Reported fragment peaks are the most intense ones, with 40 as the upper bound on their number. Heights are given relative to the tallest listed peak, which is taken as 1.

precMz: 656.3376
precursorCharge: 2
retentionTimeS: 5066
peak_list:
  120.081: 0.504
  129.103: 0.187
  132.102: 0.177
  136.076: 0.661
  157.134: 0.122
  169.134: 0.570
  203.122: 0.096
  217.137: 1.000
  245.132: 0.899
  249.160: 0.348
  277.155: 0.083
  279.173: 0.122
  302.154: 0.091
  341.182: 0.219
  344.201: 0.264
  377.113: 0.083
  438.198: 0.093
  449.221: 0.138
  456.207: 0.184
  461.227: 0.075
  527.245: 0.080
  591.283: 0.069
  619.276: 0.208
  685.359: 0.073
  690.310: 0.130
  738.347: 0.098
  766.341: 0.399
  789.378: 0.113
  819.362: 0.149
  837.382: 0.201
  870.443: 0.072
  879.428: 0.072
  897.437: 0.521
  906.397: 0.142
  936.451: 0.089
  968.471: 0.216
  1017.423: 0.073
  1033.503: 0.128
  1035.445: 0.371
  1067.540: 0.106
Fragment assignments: Imm-F at 120.081; y(1) at 132.102; Imm-Y at 136.076; a(2) at 217.137; b(2) at 245.132; y(2) at 279.173; int. MVA at 302.154; int. PDK at 341.182; b(3) at 344.201; y(7)++ at 449.221; int. PDKD at 456.207; y(10)-NH3++ at 591.283; int. PDKDY at 619.276; y(5) at 685.359; int. PDKDYF at 766.341; b(8) at 870.443; y(7)-H2O at 879.428; y(7) at 897.437; y(8) at 968.471; b(9) at 1033.503; y(9) at 1067.540
Peptide call: IMVAPDKDYFL
Match probability: 0.99
Calculated mass: 1310.6581 Da
Backbone bonds with an ion: 7 of 10
Species: Homo sapiens
Measured neutral mass: 1310.661 Da

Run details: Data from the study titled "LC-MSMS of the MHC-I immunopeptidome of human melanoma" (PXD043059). The sample was taken from Homo sapiens. Sample details: extract: MHC class I immunoprecipitated peptides. Protease: none. For these measurements the instrument was orbitrap.